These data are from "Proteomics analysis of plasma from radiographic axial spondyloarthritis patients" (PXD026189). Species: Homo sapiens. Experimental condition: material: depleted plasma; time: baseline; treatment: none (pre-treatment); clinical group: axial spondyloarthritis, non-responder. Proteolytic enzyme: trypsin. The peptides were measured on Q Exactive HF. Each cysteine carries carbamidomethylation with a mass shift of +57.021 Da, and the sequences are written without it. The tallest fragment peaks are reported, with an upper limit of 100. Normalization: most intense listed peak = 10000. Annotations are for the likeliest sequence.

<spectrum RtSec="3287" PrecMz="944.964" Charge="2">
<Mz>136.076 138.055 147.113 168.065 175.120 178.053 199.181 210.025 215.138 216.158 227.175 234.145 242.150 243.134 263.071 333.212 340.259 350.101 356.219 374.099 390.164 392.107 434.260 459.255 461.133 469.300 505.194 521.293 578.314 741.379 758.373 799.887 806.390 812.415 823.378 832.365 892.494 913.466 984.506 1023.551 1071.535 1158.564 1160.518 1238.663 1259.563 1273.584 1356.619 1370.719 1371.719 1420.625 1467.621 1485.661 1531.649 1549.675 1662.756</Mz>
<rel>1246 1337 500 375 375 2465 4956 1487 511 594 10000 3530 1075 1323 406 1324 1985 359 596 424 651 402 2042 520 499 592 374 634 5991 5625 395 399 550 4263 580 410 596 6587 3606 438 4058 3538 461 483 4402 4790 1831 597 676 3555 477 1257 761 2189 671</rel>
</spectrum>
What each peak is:
ion	m/z
y1+	147.113
y2+	234.145
y3+	333.212
y4+	434.260
y5+	521.293
y6+	578.314
y7+	741.379
y8+	812.415
y9+	913.466
y10+	984.506
y11+	1071.535
y12+	1158.564
y13+	1273.584
y14+	1420.625
y15+	1549.675
y16+	1662.756
b2+	227.175
b3+	340.259
b4+	469.300
y14-CH4SO+	1356.619
y15-CH4SO+	1485.661
y15-H2O+	1531.649
y16-NH3++	823.378
a2+	199.181
int. LQ[+0.9840]-CO	215.138
int. LQ[+0.9840]	243.134
int. M[+15.9949]D	263.071
int. M[+15.9949]DS	350.101
int. LLQ[+0.9840]	356.219
int. LQ[+0.9840]M[+15.9949]D	505.194
immonium Y	136.076
Suggested sequence: LLLQ[+0.9840]M[+15.9949]DSSATAYGSTVSK
Conf.: 99%
Modified residues: deamidation on Q4 and oxidation on M5; Elemental formula: C80H133N19O31S; Bonds covered: 16 of 17; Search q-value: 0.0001; From protein: Apolipoprotein B-100 (APOB, P04114); Protein positions: 1146-1163; Residues the ladder does not order: none